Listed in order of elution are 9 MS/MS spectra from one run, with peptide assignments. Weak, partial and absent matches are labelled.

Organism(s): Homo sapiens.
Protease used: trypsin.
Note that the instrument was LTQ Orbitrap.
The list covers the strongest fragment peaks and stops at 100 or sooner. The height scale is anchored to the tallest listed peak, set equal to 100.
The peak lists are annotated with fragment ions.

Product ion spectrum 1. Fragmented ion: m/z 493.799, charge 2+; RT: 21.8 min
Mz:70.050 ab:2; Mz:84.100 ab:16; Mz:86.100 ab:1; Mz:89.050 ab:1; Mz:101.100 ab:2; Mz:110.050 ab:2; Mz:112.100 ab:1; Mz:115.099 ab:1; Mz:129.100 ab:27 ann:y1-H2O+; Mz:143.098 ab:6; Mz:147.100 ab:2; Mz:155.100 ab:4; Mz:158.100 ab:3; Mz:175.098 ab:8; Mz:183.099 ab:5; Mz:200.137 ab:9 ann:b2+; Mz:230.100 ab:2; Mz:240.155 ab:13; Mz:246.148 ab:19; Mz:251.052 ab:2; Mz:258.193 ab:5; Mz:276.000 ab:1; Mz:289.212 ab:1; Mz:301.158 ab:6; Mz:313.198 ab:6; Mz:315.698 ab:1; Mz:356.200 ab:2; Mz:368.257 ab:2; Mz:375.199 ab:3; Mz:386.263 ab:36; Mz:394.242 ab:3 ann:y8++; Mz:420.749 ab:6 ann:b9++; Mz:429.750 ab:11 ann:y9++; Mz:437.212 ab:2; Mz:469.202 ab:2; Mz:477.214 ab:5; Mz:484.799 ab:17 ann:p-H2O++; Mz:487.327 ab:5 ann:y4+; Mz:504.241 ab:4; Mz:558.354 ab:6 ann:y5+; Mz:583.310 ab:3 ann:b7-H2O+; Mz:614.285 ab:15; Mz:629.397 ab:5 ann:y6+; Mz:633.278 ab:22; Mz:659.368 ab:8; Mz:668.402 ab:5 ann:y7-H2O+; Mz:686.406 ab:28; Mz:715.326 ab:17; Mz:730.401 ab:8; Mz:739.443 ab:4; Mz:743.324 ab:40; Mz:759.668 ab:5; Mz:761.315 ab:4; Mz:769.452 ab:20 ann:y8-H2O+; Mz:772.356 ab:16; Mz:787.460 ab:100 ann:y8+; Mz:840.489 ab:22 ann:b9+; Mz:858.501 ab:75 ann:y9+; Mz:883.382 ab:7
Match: KATGAATPK(+14.02)K [likely]; KATGAATPKK(+14.02) [unlikely]
From protein: Histone H1.4 (H1-4, P10412)

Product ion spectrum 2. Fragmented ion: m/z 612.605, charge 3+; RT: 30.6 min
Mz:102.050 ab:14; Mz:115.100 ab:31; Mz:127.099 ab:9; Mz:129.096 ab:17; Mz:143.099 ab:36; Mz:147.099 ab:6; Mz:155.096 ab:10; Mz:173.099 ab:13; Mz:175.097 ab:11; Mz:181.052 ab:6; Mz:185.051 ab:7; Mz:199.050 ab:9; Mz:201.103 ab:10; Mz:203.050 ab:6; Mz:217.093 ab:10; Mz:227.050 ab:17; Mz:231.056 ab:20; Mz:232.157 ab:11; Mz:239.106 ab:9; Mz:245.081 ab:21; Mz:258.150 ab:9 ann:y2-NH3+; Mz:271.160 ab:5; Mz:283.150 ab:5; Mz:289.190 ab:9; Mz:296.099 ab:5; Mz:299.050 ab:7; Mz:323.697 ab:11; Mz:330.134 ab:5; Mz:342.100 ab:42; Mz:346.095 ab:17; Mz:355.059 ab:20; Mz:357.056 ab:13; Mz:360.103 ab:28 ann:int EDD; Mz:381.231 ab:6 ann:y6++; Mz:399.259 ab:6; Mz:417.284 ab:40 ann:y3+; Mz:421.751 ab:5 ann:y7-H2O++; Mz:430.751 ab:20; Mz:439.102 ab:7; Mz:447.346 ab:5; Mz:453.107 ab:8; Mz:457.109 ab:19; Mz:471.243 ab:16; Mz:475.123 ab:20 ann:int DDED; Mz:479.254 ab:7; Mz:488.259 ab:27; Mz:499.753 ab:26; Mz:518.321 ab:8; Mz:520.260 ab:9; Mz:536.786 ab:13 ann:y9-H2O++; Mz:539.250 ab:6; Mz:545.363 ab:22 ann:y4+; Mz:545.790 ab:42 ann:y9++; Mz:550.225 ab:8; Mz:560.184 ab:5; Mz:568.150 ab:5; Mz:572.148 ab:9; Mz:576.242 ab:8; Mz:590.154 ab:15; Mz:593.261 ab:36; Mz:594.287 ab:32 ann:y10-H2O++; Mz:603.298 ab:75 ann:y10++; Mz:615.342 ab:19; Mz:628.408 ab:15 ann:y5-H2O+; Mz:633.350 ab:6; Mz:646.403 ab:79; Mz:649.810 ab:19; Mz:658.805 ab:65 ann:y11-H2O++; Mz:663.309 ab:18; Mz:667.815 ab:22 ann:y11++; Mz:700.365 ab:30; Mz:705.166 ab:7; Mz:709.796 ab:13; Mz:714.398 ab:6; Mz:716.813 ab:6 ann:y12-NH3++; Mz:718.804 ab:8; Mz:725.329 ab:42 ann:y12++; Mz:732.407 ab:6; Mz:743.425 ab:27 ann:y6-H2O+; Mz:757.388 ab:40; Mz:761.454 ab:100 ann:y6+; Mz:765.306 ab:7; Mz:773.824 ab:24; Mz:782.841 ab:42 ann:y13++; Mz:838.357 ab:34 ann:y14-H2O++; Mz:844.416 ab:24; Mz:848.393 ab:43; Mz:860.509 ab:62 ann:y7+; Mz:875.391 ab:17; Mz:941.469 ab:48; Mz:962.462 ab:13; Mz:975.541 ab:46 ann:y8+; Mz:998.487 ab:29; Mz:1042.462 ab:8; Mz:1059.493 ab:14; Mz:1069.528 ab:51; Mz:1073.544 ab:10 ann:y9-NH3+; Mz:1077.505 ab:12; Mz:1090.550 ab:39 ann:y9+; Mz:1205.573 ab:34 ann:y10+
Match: AAEDDEDDDVDTKK(+14.02)QK [possible]; AAEDDEDDDVDTKKQK(+14.02) [unlikely]; AAEDDEDDDVDTK(+14.02)KQK [unlikely]
From protein: Prothymosin alpha (PTMA, P06454)

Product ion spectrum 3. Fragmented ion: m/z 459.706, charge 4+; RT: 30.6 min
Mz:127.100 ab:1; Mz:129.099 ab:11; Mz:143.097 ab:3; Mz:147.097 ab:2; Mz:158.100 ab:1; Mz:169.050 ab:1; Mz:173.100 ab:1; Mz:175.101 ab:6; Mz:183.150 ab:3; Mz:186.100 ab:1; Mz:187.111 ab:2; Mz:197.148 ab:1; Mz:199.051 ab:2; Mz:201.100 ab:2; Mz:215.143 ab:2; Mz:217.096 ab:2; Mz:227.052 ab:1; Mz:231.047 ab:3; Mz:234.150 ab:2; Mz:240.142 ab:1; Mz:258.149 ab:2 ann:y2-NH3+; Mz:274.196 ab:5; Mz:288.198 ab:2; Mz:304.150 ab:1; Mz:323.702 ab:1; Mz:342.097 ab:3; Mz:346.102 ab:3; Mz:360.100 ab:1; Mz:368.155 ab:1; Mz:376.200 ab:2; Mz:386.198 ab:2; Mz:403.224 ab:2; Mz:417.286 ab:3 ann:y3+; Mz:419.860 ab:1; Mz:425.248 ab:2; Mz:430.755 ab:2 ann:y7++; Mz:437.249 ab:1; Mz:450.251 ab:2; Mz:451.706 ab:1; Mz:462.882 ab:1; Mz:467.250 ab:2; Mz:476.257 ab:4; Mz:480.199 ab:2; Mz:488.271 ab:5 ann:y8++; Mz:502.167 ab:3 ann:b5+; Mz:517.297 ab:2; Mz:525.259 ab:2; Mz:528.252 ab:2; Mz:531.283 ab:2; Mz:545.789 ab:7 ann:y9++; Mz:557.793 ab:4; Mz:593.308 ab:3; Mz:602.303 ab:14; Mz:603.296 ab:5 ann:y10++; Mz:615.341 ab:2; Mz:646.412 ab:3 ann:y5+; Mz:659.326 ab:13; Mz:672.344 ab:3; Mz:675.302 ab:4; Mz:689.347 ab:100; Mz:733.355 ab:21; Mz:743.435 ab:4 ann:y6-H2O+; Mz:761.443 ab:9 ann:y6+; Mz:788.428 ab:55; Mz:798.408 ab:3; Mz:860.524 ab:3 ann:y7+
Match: AAEDDEDDDVDTKK(+14.02)QK [unlikely]; AAEDDEDDDVDTK(+14.02)KQK [unlikely]

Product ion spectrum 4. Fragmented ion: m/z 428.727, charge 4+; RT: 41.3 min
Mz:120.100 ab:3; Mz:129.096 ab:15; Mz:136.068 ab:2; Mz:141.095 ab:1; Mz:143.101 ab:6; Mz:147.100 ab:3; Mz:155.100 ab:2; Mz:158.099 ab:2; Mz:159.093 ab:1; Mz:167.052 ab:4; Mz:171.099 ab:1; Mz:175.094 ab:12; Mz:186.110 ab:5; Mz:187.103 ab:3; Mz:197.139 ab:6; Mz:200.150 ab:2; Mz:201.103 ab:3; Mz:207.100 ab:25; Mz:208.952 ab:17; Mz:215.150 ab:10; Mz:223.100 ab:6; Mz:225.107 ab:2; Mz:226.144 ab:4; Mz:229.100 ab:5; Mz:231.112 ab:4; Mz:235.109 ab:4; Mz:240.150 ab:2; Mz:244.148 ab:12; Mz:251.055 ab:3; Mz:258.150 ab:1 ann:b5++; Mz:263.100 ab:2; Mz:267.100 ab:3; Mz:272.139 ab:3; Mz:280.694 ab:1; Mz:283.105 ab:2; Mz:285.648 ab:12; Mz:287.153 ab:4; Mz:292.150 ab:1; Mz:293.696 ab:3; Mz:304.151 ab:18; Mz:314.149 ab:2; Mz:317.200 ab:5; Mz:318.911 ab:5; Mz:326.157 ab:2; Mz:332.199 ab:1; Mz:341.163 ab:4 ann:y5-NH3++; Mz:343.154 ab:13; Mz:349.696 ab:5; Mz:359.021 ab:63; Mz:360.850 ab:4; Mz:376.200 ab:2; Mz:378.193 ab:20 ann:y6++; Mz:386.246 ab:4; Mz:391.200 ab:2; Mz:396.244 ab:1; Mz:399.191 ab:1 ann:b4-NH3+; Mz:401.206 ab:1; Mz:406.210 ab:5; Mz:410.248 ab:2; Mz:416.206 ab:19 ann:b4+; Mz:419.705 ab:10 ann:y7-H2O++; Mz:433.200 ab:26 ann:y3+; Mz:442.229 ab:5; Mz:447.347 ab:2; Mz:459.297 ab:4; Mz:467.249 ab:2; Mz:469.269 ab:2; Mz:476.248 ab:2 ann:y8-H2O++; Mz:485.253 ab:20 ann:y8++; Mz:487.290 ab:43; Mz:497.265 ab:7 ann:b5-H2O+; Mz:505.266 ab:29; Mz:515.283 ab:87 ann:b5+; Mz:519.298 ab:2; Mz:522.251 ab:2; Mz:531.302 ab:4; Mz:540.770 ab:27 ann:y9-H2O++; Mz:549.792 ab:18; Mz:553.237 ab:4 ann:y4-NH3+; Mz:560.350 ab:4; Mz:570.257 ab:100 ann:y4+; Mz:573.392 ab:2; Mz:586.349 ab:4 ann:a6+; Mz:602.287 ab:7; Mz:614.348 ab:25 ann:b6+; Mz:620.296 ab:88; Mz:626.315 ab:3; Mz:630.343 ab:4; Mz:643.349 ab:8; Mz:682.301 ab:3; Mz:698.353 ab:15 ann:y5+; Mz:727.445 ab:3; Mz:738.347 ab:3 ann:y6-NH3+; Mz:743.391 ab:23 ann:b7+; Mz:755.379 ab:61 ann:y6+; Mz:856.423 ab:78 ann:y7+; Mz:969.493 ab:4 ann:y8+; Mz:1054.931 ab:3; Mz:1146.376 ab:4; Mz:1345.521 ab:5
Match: TK(+14.02)DGVVEITGKHEER [likely]; TKD(+14.02)GVVEITGKHEER [unlikely]
From protein: Heat shock protein beta-1 (HSPB1, P04792)

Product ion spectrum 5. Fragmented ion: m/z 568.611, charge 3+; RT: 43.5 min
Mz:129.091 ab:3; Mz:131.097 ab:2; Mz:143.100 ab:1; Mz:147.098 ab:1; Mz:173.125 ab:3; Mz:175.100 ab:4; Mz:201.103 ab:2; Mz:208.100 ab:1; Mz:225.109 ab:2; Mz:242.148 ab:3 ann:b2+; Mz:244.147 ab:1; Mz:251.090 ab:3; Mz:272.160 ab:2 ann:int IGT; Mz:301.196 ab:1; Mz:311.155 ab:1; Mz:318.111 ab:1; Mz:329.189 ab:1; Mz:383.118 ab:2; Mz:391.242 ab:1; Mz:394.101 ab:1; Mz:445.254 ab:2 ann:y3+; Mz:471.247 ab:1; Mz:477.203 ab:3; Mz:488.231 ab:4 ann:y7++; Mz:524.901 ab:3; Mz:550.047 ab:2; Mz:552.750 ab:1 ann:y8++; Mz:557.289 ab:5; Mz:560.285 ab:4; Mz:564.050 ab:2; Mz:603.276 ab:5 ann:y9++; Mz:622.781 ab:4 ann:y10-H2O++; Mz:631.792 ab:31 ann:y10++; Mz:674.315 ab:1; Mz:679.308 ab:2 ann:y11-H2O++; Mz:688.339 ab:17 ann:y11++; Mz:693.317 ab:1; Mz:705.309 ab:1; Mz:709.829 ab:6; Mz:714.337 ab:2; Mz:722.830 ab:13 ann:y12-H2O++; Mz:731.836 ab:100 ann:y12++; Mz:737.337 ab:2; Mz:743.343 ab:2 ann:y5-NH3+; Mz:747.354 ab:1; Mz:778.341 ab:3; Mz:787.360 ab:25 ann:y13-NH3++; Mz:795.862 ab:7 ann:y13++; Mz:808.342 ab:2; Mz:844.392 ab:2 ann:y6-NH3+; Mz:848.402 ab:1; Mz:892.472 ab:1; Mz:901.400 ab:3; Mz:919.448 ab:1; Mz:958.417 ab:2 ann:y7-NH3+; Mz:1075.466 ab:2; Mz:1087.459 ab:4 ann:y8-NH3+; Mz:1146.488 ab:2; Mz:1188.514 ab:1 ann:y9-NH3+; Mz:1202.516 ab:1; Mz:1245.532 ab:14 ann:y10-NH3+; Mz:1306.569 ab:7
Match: LQSIGTENTEE(+57.02)NRR [unlikely]; LQSIGTENTE(+57.02)ENRR [unlikely]

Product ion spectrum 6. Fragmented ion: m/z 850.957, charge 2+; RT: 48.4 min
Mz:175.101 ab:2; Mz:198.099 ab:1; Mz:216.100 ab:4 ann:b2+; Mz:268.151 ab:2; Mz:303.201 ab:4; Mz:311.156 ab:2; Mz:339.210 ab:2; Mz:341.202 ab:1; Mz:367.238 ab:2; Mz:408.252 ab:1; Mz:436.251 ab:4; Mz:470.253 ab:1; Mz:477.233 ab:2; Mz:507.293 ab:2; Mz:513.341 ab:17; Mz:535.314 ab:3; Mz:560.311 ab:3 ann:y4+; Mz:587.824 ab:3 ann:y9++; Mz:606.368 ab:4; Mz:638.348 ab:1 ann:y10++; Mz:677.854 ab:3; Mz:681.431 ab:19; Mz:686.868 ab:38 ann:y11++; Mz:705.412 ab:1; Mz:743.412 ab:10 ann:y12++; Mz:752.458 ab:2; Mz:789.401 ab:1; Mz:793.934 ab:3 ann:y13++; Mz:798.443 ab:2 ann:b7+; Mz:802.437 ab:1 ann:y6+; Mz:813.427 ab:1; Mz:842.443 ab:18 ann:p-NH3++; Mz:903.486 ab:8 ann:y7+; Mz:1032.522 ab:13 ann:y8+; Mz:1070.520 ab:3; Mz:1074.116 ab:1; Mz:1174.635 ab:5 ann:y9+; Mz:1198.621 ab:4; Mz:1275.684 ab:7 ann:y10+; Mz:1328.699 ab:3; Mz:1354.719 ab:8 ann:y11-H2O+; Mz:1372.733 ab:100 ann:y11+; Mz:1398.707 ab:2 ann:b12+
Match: NTLPTK(+14.02)ETIEQEKR [probable]
Calculated mass: 1699.9105 Da
Cleavages seen: 10 of 13
From protein: Thymosin beta-10 (TMSB10, P63313)
Stretches of unproven order: I9-E10, Q11-E12, K13-R14

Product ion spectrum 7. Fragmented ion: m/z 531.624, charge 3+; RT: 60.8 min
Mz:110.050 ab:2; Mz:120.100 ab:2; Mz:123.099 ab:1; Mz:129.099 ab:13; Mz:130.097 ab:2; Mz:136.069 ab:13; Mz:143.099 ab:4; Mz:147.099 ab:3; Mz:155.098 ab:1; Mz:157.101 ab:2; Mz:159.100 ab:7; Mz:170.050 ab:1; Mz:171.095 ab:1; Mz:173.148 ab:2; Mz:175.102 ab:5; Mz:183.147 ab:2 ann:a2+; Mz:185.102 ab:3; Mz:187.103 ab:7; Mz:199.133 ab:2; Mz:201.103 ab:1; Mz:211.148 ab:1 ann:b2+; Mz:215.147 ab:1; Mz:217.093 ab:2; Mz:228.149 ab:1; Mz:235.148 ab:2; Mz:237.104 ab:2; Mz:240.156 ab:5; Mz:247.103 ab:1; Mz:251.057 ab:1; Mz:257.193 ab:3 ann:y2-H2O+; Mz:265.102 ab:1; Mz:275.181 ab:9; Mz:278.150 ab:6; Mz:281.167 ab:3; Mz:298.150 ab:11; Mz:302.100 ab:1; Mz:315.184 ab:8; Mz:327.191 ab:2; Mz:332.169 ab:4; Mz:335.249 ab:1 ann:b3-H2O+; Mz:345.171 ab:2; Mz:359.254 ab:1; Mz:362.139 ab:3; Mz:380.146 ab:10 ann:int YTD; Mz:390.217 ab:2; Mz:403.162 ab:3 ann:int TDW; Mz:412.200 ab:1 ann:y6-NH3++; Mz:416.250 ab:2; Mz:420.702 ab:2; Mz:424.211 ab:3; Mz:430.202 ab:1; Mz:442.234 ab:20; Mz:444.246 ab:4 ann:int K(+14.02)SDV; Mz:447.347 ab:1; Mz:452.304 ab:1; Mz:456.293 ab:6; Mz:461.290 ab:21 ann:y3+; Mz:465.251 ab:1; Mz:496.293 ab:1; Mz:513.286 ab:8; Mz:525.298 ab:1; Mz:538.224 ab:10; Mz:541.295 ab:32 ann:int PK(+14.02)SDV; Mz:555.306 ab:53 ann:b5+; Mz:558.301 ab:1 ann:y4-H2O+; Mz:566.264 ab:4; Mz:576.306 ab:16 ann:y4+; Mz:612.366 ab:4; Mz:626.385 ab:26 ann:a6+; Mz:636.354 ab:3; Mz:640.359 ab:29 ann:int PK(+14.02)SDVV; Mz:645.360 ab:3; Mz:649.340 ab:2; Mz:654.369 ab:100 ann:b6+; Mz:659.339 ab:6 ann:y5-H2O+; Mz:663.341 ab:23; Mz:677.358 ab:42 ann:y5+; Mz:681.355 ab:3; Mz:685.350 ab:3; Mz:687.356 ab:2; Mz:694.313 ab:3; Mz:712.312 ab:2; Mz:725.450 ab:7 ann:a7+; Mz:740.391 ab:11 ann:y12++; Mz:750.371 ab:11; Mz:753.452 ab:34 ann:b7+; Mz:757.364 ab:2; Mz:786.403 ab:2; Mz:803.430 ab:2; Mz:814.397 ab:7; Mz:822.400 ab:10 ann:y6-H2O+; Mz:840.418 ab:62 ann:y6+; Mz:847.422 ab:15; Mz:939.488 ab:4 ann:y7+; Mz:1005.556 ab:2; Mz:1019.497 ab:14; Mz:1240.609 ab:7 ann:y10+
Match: IPK(+14.02)SDVVYTDWKK [probable]
Calculated mass: 1591.8610 Da
Cleavages seen: 9 of 12
From protein: Alpha-1-acid glycoprotein 1 (ORM1, P02763)
Stretches of unproven order: S4-D5, W11-K13

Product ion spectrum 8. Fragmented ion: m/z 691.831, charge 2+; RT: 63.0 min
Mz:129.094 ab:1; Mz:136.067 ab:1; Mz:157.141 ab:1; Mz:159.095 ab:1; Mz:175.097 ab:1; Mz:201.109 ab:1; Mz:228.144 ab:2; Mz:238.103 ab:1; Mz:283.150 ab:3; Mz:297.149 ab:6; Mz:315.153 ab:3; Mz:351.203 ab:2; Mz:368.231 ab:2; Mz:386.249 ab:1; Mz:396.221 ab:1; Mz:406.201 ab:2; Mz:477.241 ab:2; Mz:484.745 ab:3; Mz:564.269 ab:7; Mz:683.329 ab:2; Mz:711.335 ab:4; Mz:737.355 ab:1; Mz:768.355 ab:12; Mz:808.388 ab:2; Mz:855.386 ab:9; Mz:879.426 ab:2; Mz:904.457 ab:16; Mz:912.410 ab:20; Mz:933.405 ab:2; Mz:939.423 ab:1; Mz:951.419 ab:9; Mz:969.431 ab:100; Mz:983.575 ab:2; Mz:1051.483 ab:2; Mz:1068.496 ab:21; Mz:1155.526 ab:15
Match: no peptide assigned

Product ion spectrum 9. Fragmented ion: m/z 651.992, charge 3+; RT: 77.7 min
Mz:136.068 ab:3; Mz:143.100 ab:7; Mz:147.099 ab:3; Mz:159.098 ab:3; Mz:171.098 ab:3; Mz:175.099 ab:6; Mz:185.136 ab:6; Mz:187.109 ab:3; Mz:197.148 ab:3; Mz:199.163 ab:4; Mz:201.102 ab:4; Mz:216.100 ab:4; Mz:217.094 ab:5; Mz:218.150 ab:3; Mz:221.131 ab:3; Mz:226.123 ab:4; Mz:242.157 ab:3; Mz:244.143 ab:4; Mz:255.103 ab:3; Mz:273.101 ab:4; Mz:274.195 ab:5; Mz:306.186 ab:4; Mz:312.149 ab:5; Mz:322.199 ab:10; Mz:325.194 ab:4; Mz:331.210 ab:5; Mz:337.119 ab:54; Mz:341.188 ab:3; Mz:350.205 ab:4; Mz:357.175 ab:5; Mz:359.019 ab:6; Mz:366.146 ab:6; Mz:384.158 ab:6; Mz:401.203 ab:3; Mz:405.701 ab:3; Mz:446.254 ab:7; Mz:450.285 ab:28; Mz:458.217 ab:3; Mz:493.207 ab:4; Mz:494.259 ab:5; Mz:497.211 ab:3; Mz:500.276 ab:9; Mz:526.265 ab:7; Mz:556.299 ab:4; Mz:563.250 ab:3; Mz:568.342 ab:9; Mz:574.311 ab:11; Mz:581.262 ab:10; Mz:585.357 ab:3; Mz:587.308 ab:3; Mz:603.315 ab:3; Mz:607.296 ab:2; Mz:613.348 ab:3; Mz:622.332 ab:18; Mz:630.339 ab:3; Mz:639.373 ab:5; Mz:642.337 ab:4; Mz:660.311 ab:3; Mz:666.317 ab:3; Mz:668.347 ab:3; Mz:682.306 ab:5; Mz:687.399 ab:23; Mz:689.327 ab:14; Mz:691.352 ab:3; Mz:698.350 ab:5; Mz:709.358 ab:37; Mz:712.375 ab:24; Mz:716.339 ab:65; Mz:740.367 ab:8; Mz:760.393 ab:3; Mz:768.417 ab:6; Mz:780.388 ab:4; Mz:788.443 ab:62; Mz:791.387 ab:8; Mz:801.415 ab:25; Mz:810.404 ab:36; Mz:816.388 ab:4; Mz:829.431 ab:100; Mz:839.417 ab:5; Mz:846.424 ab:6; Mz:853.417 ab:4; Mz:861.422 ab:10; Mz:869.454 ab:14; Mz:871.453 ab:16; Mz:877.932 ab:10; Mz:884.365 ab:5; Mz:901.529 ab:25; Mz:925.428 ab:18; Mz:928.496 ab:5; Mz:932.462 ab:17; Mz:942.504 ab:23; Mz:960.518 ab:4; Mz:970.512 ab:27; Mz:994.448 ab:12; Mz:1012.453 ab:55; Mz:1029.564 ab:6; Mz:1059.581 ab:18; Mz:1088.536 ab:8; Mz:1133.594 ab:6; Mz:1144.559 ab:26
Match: none found